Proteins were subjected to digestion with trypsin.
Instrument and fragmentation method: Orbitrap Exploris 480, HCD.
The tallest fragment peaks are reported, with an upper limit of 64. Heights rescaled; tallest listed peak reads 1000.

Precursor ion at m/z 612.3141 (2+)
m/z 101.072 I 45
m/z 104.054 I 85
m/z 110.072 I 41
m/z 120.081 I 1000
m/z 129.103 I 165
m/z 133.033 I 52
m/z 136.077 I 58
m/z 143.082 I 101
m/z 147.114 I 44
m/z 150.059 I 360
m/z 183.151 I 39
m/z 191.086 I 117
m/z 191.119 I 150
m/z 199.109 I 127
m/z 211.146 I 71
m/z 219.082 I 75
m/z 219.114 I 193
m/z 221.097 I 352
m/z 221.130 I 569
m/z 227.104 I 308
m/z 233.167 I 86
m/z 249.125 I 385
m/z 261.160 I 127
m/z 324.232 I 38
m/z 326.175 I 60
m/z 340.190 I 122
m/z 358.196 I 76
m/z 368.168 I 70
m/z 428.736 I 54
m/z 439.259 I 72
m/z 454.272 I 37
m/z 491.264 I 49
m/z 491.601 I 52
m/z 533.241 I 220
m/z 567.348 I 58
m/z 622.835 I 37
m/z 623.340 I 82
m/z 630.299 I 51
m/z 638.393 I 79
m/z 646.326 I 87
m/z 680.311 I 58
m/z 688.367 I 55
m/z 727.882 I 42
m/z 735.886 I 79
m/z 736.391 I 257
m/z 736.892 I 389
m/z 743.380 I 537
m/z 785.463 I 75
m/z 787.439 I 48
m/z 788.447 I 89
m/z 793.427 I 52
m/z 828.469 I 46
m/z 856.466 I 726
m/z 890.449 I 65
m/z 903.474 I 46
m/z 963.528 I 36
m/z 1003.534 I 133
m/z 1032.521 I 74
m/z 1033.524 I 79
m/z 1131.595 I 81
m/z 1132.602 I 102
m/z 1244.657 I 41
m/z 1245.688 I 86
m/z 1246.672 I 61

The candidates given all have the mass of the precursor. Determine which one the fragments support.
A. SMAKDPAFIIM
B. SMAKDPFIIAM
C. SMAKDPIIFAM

Which one? C, SMAKDPIIFAM.

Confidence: 0.99
Fragment assignments: 120.081 immonium F | 856.466 b8 | 743.380 b7 | 150.059 y1 | 221.097 y2 | 533.241 b5 | 219.114 FA internal | 191.119 FA-CO internal | 1003.534 b9 | 261.160 IF internal | 191.086 a2 | 233.167 IF-CO internal | 104.054 immonium M | 219.082 b2 | 439.259 DPII internal | 211.146 PI internal | 368.168 y3 | 326.175 DPI internal | 428.736 b8++ | 630.299 b6 | 828.469 a8 | 183.151 PI-CO internal | 324.232 PII internal | 454.272 KDPI internal